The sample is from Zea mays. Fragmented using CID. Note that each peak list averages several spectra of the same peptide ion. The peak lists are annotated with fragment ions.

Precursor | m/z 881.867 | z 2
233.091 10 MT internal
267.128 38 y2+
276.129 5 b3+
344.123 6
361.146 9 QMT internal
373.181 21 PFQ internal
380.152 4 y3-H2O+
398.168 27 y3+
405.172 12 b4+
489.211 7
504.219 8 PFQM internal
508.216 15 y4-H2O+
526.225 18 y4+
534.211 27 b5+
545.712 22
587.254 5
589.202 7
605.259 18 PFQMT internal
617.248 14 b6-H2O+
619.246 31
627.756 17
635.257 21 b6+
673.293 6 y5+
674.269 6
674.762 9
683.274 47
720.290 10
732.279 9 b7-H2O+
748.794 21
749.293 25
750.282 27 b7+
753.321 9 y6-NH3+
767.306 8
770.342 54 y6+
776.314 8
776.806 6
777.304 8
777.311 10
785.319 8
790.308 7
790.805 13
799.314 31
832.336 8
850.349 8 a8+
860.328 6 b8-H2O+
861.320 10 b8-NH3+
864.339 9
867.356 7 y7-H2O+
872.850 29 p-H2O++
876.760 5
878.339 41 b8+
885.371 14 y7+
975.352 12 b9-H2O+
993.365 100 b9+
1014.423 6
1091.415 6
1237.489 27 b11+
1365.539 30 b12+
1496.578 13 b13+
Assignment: FAGEETDQDPFQMTF (very strong, 99%)
Mods: none; Molecular formula: C78H107N17O28S; Intensity explained: 65%; Bonds covered: 11 of 14